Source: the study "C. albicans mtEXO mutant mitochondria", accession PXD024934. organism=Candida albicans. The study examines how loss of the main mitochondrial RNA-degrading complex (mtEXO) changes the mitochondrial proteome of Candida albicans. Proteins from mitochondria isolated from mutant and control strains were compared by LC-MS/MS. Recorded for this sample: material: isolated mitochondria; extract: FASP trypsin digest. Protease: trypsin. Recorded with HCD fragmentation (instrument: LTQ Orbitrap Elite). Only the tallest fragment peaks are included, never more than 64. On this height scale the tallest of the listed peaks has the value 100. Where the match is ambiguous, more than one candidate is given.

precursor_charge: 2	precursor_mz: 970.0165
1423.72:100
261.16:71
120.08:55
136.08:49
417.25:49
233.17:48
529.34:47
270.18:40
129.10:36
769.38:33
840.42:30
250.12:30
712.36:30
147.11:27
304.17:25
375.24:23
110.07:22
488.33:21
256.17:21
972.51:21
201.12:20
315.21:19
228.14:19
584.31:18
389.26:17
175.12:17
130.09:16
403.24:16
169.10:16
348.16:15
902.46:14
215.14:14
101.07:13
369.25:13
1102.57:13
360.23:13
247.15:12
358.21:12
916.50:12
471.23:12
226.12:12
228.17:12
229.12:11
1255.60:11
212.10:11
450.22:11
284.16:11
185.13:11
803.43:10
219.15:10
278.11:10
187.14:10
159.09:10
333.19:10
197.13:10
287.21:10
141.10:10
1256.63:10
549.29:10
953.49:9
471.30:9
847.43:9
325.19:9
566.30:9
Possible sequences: {"LFVGVPATSNIAGYVDTSK": "firm"}
Monoisotopic mass: 1938.0098 Da | Error: +4.4 ppm | Intensity explained: 59% | Organism: Candida albicans | Order not fixed by the main ion series: L1-F2, P6-N10, D16-S18
Labelled peaks:
147.11 → y1
450.22 → y4
549.29 → y5
712.36 → y6
769.38 → y7
840.42 → y8
953.49 → y9
1423.72 → y14
261.16 → b2
360.23 → b3
417.25 → b4
129.10 → y1-H2O
130.09 → y1-NH3
233.17 → a2
389.26 → a4
141.10 → int(PA-CO)
169.10 → int(PA)
185.13 → int(IA)
197.13 → int(VP)
219.15 → int(FV-CO)
228.14 → int(NI)
247.15 → int(FV)
256.17 → int(VGV)
304.17 → int(FVG)
325.19 → int(GVPA)
471.23 → int(PATSN)
584.31 → int(PATSNI)
120.08 → immonium F
136.08 → immonium Y